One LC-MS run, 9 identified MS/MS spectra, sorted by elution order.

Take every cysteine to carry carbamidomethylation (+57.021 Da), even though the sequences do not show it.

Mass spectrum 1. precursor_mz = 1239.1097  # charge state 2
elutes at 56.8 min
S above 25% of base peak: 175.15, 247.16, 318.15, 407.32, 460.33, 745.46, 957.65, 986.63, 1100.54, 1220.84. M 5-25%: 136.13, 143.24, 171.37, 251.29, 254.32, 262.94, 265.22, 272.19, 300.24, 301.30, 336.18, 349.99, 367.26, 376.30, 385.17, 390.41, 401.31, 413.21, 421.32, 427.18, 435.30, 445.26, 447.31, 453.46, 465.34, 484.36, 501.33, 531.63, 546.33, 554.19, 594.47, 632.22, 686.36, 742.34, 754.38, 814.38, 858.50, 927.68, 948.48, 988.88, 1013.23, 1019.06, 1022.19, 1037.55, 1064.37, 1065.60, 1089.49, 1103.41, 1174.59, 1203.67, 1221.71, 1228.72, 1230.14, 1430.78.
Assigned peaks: y1 +R 175.15, y4 +SVV 460.33, y7 +LGD 745.46, y8 +L 858.50, y10 +GA 986.63, y11 +N 1100.54, y12 +K 1228.72, y14 +SD 1430.78, y19++ 957.65, y20++ +E 1022.19, b2 +YT 265.22, b3 +A 336.18, b4 +V 435.30, b2-H2O 247.16, b3-H2O 318.15, b5-H2O 546.33, a4 407.32, a9 948.48, precursor-H2O++ 1230.14
Peptide call: YTAVEPGEEASDKNGALLGDSVVR (99%)
Monoisotopic mass: 2476.2082 Da | Precursor error: -1.3 ppm | Residues the ladder does not order: Y1-T2, P6-A10, S11-D12, G15-A16, L18-D20, S21-V23

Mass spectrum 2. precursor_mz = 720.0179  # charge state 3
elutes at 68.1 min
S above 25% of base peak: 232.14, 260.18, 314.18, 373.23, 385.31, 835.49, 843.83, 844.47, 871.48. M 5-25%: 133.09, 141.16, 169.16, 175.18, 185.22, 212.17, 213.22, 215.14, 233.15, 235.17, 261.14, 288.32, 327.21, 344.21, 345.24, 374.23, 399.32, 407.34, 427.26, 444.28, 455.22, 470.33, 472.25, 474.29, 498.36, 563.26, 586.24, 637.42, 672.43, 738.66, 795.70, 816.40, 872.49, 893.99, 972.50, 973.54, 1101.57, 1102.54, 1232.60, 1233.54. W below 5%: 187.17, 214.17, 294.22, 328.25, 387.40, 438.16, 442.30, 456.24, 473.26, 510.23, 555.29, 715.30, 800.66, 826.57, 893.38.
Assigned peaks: y1 +R 175.18, y2 +L 288.32, y3 +V 387.40, y4 +S 474.29, y5 +Y 637.42, y7 +PH 871.48, y8 +T 972.50, y9 +E 1101.57, y10 +M 1232.60, y12++ +DQ 738.66, y13++ +N 795.70, y14++ +P 843.83, y14+++ 563.26, y15++ +V 893.38, b2 +CV 260.18, b3 +I 373.23, b4 +V 472.25, a1 133.09, a2 232.14, a3 345.24, a4 444.28, b3 iso1 374.23, y7 iso1 872.49, y8 iso1 973.54, y9 iso1 1102.54, y10 iso1 1233.54
Peptide call: CVIVPNDQMETPHYSVLR (99%)
Monoisotopic mass: 2157.0347 Da | Precursor error: -1.3 ppm | Residues the ladder does not order: C1-V2, D7-Q8, P12-H13

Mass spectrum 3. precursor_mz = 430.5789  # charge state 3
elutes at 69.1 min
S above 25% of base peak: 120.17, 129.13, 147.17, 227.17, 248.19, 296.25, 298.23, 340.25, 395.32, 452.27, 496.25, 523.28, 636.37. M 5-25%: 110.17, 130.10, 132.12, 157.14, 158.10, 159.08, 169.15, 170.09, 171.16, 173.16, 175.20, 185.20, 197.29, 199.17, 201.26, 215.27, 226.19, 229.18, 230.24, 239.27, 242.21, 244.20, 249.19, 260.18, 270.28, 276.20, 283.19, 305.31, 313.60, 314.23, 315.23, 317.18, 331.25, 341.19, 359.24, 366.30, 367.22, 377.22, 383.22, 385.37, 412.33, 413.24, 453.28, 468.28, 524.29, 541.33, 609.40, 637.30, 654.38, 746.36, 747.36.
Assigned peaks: y1 +K 147.17, y2 +T 248.19, y3 +F 395.32, y4 +G 452.27, y5 +A 523.28, y6 +L 636.37, b3 +WKP 412.33, b4 +E 541.33, b5 +I 654.38, y1-H2O 129.13, y3-H2O 377.22, Imm-F 120.17, Imm-W 159.08, y4 iso1 453.28
Peptide call: WKPEILAGFTK (99%)
Monoisotopic mass: 1288.7180 Da | Precursor error: -2.4 ppm | Residues the ladder does not order: W1-P3

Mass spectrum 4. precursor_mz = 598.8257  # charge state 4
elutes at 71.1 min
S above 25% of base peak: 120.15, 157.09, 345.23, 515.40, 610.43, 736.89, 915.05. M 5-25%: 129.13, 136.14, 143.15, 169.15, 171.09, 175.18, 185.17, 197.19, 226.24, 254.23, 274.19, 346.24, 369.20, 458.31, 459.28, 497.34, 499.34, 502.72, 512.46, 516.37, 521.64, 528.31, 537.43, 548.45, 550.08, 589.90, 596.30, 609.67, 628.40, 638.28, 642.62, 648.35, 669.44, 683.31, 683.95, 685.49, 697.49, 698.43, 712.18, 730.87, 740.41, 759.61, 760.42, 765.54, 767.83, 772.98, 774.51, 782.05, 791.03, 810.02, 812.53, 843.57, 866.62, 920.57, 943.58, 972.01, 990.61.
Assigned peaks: y1 +R 175.18, y2 +V 274.19, y3 +A 345.23, y4 +I 458.31, y5 +G 515.40, y6 +L 628.40, y7 +G 685.49, y9 +GT 843.57, y10 +F 990.61, y17++ 920.57, y21+++ 736.89, b2 +LA 185.17, y5-H2O 497.34, y6-H2O 610.43, a3 254.23, a2 or y1-H2O 157.09, Imm-F 120.15, Imm-Y 136.14, y4 iso1 459.28, y5 iso1 516.37
Peptide call: LAPVGDKVTDKDYFGTGLGIAVR (99%)
Monoisotopic mass: 2391.2798 Da | Precursor error: -2.6 ppm | Residues the ladder does not order: L1-A2, P3-D6, K7-Y13, G15-T16

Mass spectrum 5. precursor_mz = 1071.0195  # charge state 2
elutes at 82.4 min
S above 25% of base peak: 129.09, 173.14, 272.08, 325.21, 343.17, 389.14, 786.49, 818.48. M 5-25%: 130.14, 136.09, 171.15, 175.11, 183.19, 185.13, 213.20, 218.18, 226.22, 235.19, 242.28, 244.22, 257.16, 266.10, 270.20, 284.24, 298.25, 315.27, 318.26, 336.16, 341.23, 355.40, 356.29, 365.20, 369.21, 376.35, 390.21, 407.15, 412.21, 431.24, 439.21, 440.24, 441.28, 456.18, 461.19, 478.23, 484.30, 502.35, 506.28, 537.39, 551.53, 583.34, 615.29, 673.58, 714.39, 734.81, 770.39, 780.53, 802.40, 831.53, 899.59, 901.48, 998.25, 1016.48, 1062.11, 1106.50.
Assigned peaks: y2 +AK 218.18, y3 +M[Oxidation] 365.20, y15++ 818.48, b2 +TA 173.14, b3 +V 272.08, b4 +A 343.17, b5 +Y 506.28, y1-H2O 129.09, b4-H2O 325.21, a3 244.22, a4 315.27, a5 478.23, precursor-H2O++ 1062.11, Imm-Y 136.09
Peptide call: TAVAYPPASLANTFGEWM[Oxidation]AK (85%); alternatively something else (15%)
Monoisotopic mass: 2140.0299 Da | Precursor error: -2.6 ppm | Residues the ladder does not order: T1-A2, P6-W17, A19-K20

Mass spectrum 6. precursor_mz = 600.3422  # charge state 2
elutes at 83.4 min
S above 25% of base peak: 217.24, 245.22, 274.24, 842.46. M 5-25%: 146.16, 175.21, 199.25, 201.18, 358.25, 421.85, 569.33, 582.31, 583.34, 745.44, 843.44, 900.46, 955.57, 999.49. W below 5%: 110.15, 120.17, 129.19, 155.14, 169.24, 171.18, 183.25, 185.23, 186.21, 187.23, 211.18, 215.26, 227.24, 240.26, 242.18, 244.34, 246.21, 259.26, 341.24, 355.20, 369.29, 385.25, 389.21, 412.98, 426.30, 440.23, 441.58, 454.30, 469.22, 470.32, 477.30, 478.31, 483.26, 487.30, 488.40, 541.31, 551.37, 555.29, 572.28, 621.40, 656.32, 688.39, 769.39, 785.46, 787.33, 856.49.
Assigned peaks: y7 842.46, y8 +L 955.57, b2 +FP 245.22, y1-H2O 129.19, y4-H2O 454.30, a2 217.24, y3 or b3 358.25, y7++ or b7++ 421.85, y7 iso1 843.44
Peptide call: FPLKELNNPK (90%)
Monoisotopic mass: 1198.6710 Da | Precursor error: -1.0 ppm | Residues the ladder does not order: F1-P2, K4-K10

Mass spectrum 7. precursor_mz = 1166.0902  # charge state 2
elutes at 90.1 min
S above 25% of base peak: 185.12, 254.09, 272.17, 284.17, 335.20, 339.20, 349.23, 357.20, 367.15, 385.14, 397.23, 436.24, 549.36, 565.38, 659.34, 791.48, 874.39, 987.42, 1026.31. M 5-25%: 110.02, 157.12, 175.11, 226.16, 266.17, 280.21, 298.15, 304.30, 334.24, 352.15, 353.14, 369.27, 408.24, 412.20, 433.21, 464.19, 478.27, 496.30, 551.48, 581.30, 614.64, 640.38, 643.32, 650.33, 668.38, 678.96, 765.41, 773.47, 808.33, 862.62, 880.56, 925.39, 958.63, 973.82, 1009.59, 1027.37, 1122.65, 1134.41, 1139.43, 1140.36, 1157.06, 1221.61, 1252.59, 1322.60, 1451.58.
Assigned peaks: y1 +R 175.11, y2 +E 304.30, y3 +E 433.21, y5 +PE 659.34, y6 +N 773.47, y7 +T 874.39, y8 +I 987.42, y9 +F 1134.41, y10 +S 1221.61, y11 +T 1322.60, y12 +E 1451.58, y16++ 925.39, y20++ 1122.65, b2 +SP 185.12, b3 +S 272.17, b4 +I 385.14, b7 +PSV 668.38, b9 +LV 880.56, b10 +E 1009.59, b3-H2O 254.09, b4-H2O 367.15, b5-H2O 464.19, b7-H2O 650.33, b9-H2O 862.62, a4 357.20, a7 640.38, a2 or y1-H2O 157.12, precursor-H2O++ 1157.06
Peptide call: SPSIPSVLVETSFITNPEEER (99%)
Monoisotopic mass: 2330.1642 Da | Precursor error: +0.7 ppm | Residues the ladder does not order: S6-V7, L8-V9, P17-E18

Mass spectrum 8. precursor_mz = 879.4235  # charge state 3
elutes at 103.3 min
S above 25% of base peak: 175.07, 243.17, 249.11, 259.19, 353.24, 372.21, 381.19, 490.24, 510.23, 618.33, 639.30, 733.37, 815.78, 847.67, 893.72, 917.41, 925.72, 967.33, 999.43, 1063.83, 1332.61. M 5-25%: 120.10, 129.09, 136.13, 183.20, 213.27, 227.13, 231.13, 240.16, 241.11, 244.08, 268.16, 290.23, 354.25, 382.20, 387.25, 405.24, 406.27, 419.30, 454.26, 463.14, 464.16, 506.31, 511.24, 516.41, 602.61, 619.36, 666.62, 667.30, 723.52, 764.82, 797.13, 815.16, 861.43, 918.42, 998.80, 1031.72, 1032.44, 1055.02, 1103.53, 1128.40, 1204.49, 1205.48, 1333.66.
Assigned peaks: y1 +R 175.07, y9 917.41, y10 +N 1031.72, y10++ 516.41, y16++ 815.78, y22++ 1103.53, b14 1332.61, b14++ 667.30, b15++ +I 723.52, a2 259.19, y9 iso1 918.42, b14 iso1 1333.66
Peptide call: [Acetyl]-MIGSSCIGASVIGGICNNSGGSLVQR (90%)
Monoisotopic mass: 2635.2516 Da | Precursor error: -1.1 ppm | Residues the ladder does not order: M1-S4, S5-S10, V11-G14, N18-Q25

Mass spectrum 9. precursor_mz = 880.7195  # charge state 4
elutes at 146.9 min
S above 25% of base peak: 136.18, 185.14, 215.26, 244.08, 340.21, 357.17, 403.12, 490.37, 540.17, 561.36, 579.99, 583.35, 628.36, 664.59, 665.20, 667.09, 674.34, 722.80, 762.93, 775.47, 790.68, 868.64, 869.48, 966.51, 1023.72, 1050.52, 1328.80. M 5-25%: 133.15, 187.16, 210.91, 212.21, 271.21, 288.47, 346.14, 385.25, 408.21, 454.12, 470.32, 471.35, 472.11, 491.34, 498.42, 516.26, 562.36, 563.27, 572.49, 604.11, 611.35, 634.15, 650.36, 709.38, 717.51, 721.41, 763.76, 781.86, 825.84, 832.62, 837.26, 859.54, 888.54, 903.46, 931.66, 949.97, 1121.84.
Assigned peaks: y3 +GNR 346.14, y4 +G 403.12, y5 +S 490.37, y6 +A 561.36, y7 +I 674.34, y8 +T 775.47, y9 +Q 903.46, y10 +F 1050.52, b2 +DQ 244.08, b3 +L 357.17, b6 +NPV 667.09, b9 +PAM 966.51, y2-H2O 271.21, y4-H2O 385.25, b4-NH3 454.12, b6-NH3 650.36, y6 iso1 562.36
Peptide call: DQLNPVPAMLLGALNLTPIEVAQAFQTIASGGNR (90%)
Monoisotopic mass: 3518.8555 Da | Precursor error: -1.9 ppm | Residues the ladder does not order: D1-Q2, N4-V6, P7-M9, L10-A24, G32-R34

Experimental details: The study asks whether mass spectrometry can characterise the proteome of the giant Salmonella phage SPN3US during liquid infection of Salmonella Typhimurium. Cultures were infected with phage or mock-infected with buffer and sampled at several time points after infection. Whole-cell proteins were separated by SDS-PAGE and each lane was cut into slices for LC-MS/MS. Sample conditions: organism: Salmonella enterica serovar Typhimurium; material: cells; medium: M9CA medium with glucose. The proteins were cleaved with trypsin. Instrument = Orbitrap Fusion Lumos. Fragment m/z values are accurate only to about 0.5.